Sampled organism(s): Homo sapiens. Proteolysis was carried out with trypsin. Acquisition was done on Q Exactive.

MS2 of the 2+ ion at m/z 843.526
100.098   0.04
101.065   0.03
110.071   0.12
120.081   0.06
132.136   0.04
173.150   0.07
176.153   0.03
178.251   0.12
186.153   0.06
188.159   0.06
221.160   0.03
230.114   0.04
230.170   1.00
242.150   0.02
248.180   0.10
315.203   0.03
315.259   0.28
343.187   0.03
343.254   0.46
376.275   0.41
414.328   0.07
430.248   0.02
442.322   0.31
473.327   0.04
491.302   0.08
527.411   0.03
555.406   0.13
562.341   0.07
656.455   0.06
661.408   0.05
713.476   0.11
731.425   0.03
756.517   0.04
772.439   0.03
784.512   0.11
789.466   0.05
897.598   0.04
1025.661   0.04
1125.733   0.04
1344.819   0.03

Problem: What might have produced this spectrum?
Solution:
  (tmt)-LVLTGAIQVADK(tmt), probability 90%

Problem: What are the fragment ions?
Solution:
376.275  y1
491.302  y2
562.341  y3
661.408  y4
789.466  y5
343.254  b1
442.322  b2
555.406  b3
656.455  b4
713.476  b5
784.512  b6
897.598  b7
1025.661  b8
772.439  y5-NH3
315.259  a1
414.328  a2
527.411  a3
756.517  a6
230.114  int TGA
242.150  int IQ
230.170  cleaved tag

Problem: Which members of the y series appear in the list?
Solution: y1, y2, y3, y4 and y5.

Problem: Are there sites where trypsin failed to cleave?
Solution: None present.

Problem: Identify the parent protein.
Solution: Myotubularin (MTM1, Q13496), residues 352 to 363.